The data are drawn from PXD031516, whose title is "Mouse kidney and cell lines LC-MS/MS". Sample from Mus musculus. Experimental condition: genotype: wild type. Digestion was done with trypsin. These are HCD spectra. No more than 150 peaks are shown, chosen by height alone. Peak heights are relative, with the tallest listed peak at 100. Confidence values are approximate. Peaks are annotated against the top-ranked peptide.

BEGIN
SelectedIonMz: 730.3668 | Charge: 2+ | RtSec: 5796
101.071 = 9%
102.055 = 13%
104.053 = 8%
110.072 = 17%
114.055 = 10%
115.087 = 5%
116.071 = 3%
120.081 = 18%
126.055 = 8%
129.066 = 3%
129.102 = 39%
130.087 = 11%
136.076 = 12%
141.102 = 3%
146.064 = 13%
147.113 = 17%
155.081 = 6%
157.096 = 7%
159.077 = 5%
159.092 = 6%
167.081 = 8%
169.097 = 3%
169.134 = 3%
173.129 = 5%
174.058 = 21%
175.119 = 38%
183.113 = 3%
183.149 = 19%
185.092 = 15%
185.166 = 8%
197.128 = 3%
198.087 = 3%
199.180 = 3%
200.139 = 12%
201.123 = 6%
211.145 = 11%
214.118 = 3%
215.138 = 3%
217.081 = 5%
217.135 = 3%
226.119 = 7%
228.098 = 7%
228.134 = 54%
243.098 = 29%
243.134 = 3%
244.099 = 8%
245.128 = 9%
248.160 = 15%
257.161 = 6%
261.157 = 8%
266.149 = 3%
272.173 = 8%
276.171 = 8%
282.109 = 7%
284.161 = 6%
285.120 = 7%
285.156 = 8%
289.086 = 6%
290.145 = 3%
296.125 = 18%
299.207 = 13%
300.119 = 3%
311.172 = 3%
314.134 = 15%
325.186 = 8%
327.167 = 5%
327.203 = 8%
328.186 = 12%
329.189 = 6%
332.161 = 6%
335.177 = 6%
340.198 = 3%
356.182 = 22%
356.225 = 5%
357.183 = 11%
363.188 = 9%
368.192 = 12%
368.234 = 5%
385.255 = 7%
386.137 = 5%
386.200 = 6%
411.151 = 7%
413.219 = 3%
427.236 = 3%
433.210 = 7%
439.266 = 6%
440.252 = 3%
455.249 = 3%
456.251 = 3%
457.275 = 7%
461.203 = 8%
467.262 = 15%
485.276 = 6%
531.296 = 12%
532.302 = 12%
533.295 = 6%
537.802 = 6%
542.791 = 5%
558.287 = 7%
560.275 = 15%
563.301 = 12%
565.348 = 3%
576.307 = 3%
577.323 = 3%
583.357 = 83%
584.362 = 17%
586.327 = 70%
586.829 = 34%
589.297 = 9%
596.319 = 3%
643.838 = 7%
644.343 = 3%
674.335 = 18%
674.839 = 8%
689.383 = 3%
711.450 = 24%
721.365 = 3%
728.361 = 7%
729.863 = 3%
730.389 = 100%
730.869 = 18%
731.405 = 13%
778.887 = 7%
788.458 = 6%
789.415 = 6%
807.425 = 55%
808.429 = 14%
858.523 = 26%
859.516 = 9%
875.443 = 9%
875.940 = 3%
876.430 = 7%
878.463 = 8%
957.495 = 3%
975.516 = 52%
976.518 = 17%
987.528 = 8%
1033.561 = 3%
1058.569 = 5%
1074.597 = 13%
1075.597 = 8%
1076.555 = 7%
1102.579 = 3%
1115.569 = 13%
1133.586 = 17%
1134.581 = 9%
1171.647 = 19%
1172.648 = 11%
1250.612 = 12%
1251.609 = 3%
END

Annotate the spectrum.
  175.12 y1 +R
  385.26 y3 +PL
  583.36 y5 +PT
  711.45 y6 +K
  356.23 y6++
  858.52 y7 +F
  1074.60 y9 +SE
  537.80 y9++
  1171.65 y10 +P
  586.33 y10++
  643.84 y11++ +D
  174.06 b1 +(ac)-M
  289.09 b2 +D
  386.14 b3 +P
  368.23 y3-NH3
  565.35 y5-H2O
  485.28 y8-H2O++
  577.32 y10-H2O++
  146.06 a1
  721.37 p-H2O++
  282.11 internal DPS-H2O
  296.13 internal PSE-H2O
  300.12 internal DPS
  314.13 internal PSE
  461.20 internal PSEF
  589.30 internal PSEFK
  102.06 immonium E
  104.05 immonium M
  120.08 immonium F
  584.36 y5 isotope
  586.83 y10++ isotope
  644.34 y11++ isotope
  1075.60 y9 isotope
  1172.65 y10 isotope

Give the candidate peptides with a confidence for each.
  (ac)-MDPSEFKPTPLR 99%
Apparently also in the isolation window: GGLVGTPAPFSIDTK, 2+, precursor 730.39. Ions: y1 147.11, b3 228.13, y2 248.16, b4 327.20, y3 363.19, y5 563.30, y7 807.43, y8 878.46, y9 975.52, y10 1076.56, y11 1133.59